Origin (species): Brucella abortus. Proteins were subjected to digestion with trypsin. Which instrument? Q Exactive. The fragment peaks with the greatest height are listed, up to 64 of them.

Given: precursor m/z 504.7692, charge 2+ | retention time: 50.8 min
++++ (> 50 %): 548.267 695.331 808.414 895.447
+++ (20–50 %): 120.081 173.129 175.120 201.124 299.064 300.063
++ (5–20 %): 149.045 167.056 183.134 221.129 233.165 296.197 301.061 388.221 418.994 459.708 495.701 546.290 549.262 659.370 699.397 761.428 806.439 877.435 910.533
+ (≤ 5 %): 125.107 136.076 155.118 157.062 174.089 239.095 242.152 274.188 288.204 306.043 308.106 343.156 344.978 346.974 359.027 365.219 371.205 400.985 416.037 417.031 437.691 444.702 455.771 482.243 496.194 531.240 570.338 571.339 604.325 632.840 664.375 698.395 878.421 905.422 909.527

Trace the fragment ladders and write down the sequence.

Precursor record: m/z 504.7692 | charge 2+ | neutral mass 1007.524 Da.

Series: y; read from: C-terminus; start: water plus a proton (19.018):
y1 175.120: +156.102 = R
y2 274.188: +99.068 = V
y4 548.267: +274.079 = perhaps C(+57.02) + N (order unknown)
y5 695.331: +147.064 = F
y6 808.414: +113.083 = L/I
y7 895.447: +87.033 = S
Difference between MH+ and the last y ion: 113.08 = L/I

These steps get as far as LSLF[274.079 Da]VR, leaving the gaps open. Each L may be isoleucine.

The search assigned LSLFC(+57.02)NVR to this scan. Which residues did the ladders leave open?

- C(+57.02)N: calculated 274.074, observed 274.079
Calculated mass 1007.522 Da; observed 1007.524 Da.

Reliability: 99%
Labelled peaks:
F immonium	120.081
a2	173.129
y1	175.120
b2	201.124
y2	274.188
b3-H2O	296.197
int FC(+57.02)	308.106
y3-NH3	371.205
y4-NH3	531.240
y4	548.267
y5	695.331
y6	808.414
y7-H2O	877.435
y7-NH3	878.421
y7	895.447